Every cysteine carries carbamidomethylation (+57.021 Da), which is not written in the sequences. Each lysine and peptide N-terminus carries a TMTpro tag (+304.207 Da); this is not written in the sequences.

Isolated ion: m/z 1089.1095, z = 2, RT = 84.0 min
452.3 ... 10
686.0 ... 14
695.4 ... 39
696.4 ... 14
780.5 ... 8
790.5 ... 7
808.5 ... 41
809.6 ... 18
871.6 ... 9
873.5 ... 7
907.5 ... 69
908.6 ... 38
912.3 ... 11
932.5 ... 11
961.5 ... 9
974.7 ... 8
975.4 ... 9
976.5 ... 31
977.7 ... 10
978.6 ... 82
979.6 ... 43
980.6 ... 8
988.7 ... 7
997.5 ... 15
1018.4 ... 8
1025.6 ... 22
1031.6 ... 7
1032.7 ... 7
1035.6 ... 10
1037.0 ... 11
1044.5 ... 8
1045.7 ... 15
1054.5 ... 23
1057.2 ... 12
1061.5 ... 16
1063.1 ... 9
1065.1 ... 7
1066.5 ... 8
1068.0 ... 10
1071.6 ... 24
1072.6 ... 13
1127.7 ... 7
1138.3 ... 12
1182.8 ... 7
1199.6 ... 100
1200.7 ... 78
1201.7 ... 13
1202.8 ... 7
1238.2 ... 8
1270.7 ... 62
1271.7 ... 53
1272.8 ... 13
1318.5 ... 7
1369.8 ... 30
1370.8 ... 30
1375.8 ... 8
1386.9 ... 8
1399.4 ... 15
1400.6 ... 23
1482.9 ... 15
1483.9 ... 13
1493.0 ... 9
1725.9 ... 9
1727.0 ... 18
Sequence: FNEIVAPGSVQCLAVLR
Match confidence: 90%
Alternative assignments: none
Mods: only the fixed ones
Chemical formula: C91[13C]7H162N24[15N]2O27S
Mass error: +2.1 ppm
Matched intensity: 62%
Cleavages seen: 6 of 16
Protein match: Serine/threonine-protein kinase MRCK beta (CDC42BPB, Q9Y5S2)
Location: 1367-1383
Species: Homo sapiens
Stretches of unproven order: N2-E3, P7-G8, S9-R17
Fragment matches:
b1: 452.3
b3: 695.4
b3 isotope: 696.4
a4: 780.5
b4-H2O: 790.5
b4: 808.5
b4 isotope: 809.6
b5: 907.5
b5 isotope: 908.6
b6-NH3: 961.5
b6: 978.6
b6 isotope: 979.6
y9: 1045.7
y11-NH3: 1182.8
y11: 1199.6
y11 isotope: 1200.7
y12: 1270.7
y12 isotope: 1271.7
y13: 1369.8
y13 isotope: 1370.8
y14: 1482.9
y14 isotope: 1483.9
y16: 1725.9

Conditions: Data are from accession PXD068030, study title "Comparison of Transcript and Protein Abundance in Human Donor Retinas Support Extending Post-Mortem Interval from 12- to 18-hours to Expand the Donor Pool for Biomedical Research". Origin (species): Homo sapiens. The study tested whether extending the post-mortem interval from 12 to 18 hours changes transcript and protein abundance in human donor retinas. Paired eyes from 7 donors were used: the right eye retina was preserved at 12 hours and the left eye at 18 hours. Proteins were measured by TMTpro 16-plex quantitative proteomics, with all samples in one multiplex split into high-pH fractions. Sample details: material: retina (macular punch inferior to fovea); mixed in multiplex: post-mortem interval 12 h and 18 h, 7 donors; fraction: high pH fraction 30% acetonitrile. Digestion was done with trypsin. These are CID spectra acquired on Orbitrap Eclipse. Fragment m/z values are accurate only to about 0.5.